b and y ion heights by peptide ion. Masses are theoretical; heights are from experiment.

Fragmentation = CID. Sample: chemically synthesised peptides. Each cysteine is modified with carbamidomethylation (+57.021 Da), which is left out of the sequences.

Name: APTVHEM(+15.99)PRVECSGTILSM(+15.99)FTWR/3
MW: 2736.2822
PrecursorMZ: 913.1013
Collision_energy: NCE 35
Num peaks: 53
270.145 2 b3
305.161 1 y4++
318.161 2 b6++
361.198 7 y2
369.213 6 b4
422.195 1 y6++
440.205 2 b8++
462.246 11 y3
506.272 12 b5
518.256 3 b9++
535.279 3 y8++
567.790 3 b10++
609.314 8 y4
614.313 7 y10++
632.311 9 b11++
635.315 21 b6
712.326 3 b12++
755.842 12 b13++
756.350 22 y5
782.350 42 b7
784.353 31 b14++
802.366 29 y13++
834.877 20 b15++
843.382 52 y6
851.900 41 y14++
879.403 30 b8
929.951 3 y15++
947.961 37 b17++
956.466 38 y7
978.477 39 y16++
991.477 14 b18++
1035.504 12 b9
1051.995 48 y17++
1064.995 7 b19++
1069.550 21 y8
1116.516 48 y18++
1134.572 10 b10
1138.529 7 b20++
1170.598 15 y9
1185.045 100 y19++
1189.053 9 b21++
1227.619 8 y10
1234.580 22 y20++
1263.615 6 b11
1282.093 9 b22++
1285.103 21 y21++
1314.651 6 y11
1333.630 5 y22++
1474.682 5 y12
1510.678 3 b13
1567.699 1 b14
1603.724 1 y13
1702.793 1 y14

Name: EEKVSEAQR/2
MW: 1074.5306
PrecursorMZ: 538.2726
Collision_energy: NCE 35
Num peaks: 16
175.119 15 y1
259.092 4 b2
303.178 7 y2
374.215 22 y3
387.187 9 b3
409.230 50 y7++
451.217 11 b8++
473.751 52 y8++
486.256 31 b4
503.257 15 y4
573.288 9 b5
590.289 100 y5
689.358 47 y6
702.330 11 b6
817.453 8 y7
901.426 2 b8

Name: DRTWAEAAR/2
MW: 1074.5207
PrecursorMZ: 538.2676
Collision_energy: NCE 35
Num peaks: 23
175.119 3 y1
246.156 1 y2
259.140 1 y5++
272.135 2 b2
280.135 1 b4++
315.653 1 b5++
317.193 8 y3
352.180 1 y6++
373.183 1 b3
380.175 1 b6++
402.704 1 y7++
415.693 1 b7++
446.236 2 y4
451.212 1 b8++
480.754 100 y8++
517.273 6 y5
559.262 1 b4
630.299 2 b5
703.352 6 y6
759.342 10 b6
804.400 10 y7
830.379 3 b7
901.416 8 b8

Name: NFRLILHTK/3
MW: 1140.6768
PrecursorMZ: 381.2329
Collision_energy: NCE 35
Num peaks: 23
124.584 1 y2++
147.113 3 y1
193.113 9 y3++
209.614 1 b3++
248.160 9 y2
249.655 10 y4++
262.119 6 b2
266.156 5 b4++
306.197 5 y5++
322.698 7 b5++
385.219 6 y3
418.220 8 b3
440.790 53 y7++
447.769 10 b7++
498.293 72 b8++
498.303 72 y4
514.324 100 y8++
531.304 25 b4
611.388 6 y5
644.388 12 b5
724.472 1 y6
757.472 3 b6
880.573 1 y7

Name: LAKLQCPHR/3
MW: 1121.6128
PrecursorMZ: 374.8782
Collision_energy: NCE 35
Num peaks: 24
156.593 1 y2++
157.115 7 b3++
175.119 4 y1
185.128 7 b2
205.119 3 y3++
213.657 1 b4++
277.687 1 b5++
285.134 2 y4++
312.178 2 y2
349.164 4 y5++
357.702 4 b6++
405.706 15 y6++
406.228 15 b7++
409.231 23 y3
426.307 1 b4
469.753 53 y7++
474.758 3 b8++
505.272 100 y8++
554.366 2 b5
569.261 6 y4
697.320 2 y5
714.397 1 b6
810.404 3 y6
811.449 1 b7

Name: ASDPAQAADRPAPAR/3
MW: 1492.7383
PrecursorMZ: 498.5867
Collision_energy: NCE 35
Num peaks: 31
159.076 2 b2
172.108 1 y3++
175.119 1 y1
246.156 1 y2
256.153 9 y5++
274.103 5 b3
334.204 1 y6++
343.209 1 y3
371.156 1 b4
391.717 2 y7++
414.246 1 y4
427.236 4 y8++
442.193 1 b5
462.754 11 y9++
492.231 7 b10++
511.299 1 y5
526.783 5 y10++
540.757 1 b11++
562.302 5 y11++
570.252 1 b6
576.276 1 b12++
610.828 100 y12++
641.289 1 b7
667.400 1 y6
668.342 40 y13++
711.858 8 y14++
712.326 8 b8
782.427 1 y7
827.353 1 b9
983.454 1 b10
1220.649 1 y12

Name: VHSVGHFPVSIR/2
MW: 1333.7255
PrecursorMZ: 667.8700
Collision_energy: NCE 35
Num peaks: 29
237.135 54 b2
288.203 35 y2
309.161 13 b6++
324.167 24 b3
375.235 18 y3
382.696 7 b7++
423.235 22 b4
428.245 16 y7++
431.222 10 b8++
456.756 28 y8++
474.303 23 y4
480.257 39 b5
506.290 16 y9++
524.272 19 b10++
549.806 70 y10++
571.356 100 y5
617.315 71 b6
618.336 62 y11++
718.425 61 y6
764.384 44 b7
855.484 44 y7
861.437 16 b8
912.505 72 y8
960.505 17 b9
1011.573 53 y9
1047.537 30 b10
1098.605 98 y10
1160.621 14 b11
1235.664 4 y11

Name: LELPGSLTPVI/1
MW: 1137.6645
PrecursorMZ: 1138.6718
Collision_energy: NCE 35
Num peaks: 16
328.223 1 y3
356.218 1 b3
429.271 7 y4
453.271 1 b4
510.292 1 b5
542.355 1 y5
597.324 5 b6
629.387 1 y6
686.408 1 y7
710.408 18 b7
783.461 100 y8
811.456 95 b8
896.545 30 y9
908.509 2 b9
1007.577 31 b10
1025.588 1 y10

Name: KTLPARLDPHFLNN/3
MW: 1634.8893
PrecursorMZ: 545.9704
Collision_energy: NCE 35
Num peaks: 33
172.121 1 b3++
230.150 6 b2
247.104 9 y2
256.166 1 b5++
322.661 1 y5++
334.216 2 b6++
343.234 4 b3
360.188 5 y3
390.758 1 b7++
440.287 59 b4
496.798 23 b9++
507.256 8 y4
563.294 1 y9++
565.327 12 b10++
638.862 21 b11++
644.315 1 y5
647.339 19 y11++
667.425 4 b6
695.404 49 b12++
703.881 10 y12++
741.368 63 y6
754.404 100 y13++
780.509 1 b7
856.395 1 y7
895.536 6 b8
969.479 1 y8
992.589 1 b9
1125.580 1 y9
1129.648 1 b10
1196.617 1 y10
1276.716 1 b11
1293.670 1 y11
1406.754 1 y12

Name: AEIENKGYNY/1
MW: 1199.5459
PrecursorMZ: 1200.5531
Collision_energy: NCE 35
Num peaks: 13
443.214 6 b4
459.187 1 y3
516.209 2 y4
557.257 22 b5
644.304 47 y5
685.352 26 b6
742.373 48 b7
758.347 72 y6
887.389 36 y7
905.436 100 b8
1000.473 58 y8
1019.479 84 b9
1129.516 3 y9

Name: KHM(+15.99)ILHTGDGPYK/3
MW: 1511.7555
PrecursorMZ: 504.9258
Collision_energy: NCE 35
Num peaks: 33
147.113 1 y1
204.118 1 y3++
207.102 1 b3++
266.161 1 b2
290.142 1 y5++
310.176 1 y2
320.186 1 b5++
369.177 1 y7++
388.715 8 b6++
407.229 1 y3
413.197 1 b3
437.706 3 y8++
439.239 1 b7++
464.250 12 y4
467.750 1 b8++
525.263 9 b9++
526.281 1 b4
550.790 1 y10++
553.774 1 b10++
579.277 1 y5
624.308 8 y11++
636.299 3 y6
639.365 1 b5
683.832 25 b12++
692.838 100 y12++
737.346 7 y7
776.424 1 b6
874.405 2 y8
877.471 1 b7
987.489 1 y9
1100.573 1 y10
1106.541 1 b10
1247.609 1 y11

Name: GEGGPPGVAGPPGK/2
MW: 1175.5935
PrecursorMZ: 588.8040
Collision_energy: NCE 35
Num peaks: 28
187.071 2 b2
204.134 1 y2
244.093 1 b3
301.114 9 b4
301.187 9 y3
390.224 1 y9++
398.167 22 b5
398.240 22 y4
438.751 100 y10++
455.261 29 y5
467.261 11 y11++
495.220 2 b6
495.772 49 y12++
526.298 35 y6
552.241 2 b7
560.293 1 y13++
625.367 3 y7
651.310 18 b8
682.388 5 y8
722.347 17 b9
779.368 30 b10
779.441 30 y9
876.421 31 b11
876.494 31 y10
933.515 3 y11
973.474 2 b12
990.537 10 y12
1030.495 1 b13